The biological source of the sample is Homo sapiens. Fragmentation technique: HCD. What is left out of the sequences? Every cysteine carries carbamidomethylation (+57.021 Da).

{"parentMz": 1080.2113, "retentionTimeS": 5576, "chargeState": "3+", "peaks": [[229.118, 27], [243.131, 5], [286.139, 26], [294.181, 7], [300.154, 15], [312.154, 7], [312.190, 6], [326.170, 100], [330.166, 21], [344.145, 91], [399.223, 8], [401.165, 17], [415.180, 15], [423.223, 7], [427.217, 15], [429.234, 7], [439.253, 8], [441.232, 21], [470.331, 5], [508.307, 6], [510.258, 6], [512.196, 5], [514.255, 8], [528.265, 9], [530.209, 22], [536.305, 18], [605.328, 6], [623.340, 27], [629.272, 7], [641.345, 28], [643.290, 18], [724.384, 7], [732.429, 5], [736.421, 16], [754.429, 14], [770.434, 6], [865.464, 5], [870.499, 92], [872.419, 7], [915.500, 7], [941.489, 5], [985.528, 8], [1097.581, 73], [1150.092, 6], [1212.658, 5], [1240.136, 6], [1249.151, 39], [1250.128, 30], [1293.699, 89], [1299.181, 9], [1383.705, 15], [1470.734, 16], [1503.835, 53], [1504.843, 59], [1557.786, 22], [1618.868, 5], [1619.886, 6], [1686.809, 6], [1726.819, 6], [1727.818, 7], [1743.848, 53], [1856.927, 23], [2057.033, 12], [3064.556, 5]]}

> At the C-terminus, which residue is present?
Lysine, K.

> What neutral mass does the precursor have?
First m/z − 1.00728, then × 3: 3237.612 Da.

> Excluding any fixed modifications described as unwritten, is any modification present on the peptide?
Negative.

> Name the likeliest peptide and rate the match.
LDDLGEVPTIESLIGESSGNLNDPNKEALAK (confident, 98%)

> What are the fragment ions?
b2 at 229.118; int. DLG at 286.139; int. PTI-18 at 294.181; int. LGE at 300.154; int. IES-18 at 312.154; int. PTI at 312.190; int. EVP at 326.170; int. IES at 330.166; b3 at 344.145; int. LGEV at 399.223; int. DDLG at 401.165; int. DLGE at 415.180; int. EVPT at 427.217; int. PTIE at 441.232; b5 at 514.255; int. PTIES at 528.265; int. PTIESL at 641.345; b6 at 643.290; y8 at 870.499; y17^2 at 872.419; y9 at 985.528; y22^2 at 1150.092; y11 at 1212.658; y24-18^2 at 1240.136; y24^2 at 1249.151; y13 at 1383.705; y14 at 1470.734; y15 at 1557.786; y16 at 1686.809; y17-17 at 1726.819; y17-17 M+1 at 1727.818; y17 at 1743.848; y18 at 1856.927; y20 at 2057.033

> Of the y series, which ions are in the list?
y8, y9, y11, y13, y14, y15, y16, y17, y18, y20, y22 and y24.